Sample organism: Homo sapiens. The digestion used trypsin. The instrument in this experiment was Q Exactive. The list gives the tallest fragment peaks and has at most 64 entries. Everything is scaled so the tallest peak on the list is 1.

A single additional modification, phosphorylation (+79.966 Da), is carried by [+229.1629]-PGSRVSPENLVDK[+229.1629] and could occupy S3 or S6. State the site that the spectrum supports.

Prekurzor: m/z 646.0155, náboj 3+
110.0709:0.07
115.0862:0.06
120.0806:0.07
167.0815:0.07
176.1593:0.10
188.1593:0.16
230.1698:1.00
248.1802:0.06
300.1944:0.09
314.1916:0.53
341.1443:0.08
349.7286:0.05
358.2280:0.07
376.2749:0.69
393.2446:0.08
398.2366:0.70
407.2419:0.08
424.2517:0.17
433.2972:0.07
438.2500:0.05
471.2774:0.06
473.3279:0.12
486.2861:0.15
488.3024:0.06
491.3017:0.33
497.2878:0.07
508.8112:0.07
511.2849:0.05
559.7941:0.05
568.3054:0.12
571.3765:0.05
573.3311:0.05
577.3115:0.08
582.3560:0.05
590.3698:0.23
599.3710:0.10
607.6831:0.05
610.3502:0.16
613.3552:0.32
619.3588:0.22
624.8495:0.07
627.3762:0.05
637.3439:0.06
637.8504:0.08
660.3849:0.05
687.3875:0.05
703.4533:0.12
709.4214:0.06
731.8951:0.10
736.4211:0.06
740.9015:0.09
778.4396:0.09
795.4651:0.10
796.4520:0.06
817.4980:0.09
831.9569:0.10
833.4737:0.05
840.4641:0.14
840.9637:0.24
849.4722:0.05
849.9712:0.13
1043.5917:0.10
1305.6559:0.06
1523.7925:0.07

The peptide is [+229.1629]-PGSRVS[+79.9663]PENLVDK[+229.1629], with the modification on S6. Ion(s) b4^2 at 314.1916, b3 at 471.2774 and b4 at 627.3762: match for S6, no match for S3.

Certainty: 99%
Peak assignments: tag ion 230.1698, b4^2 314.1916, int. PEN 341.1443, y1 376.2749, b6-H3PO4^2 398.2366, b3 471.2774, y2 491.3017, b8-H3PO4^2 511.2849, b9-H3PO4^2 568.3054, y3 590.3698, b4-NH3 610.3502, p-H3PO4^3 613.3552, b10-H3PO4^2 624.8495, b4 627.3762, y4 703.4533, b5-NH3 709.4214, b12-H3PO4^2 731.8951, b6-H3PO4 795.4651, y5 817.4980, y7 1043.5917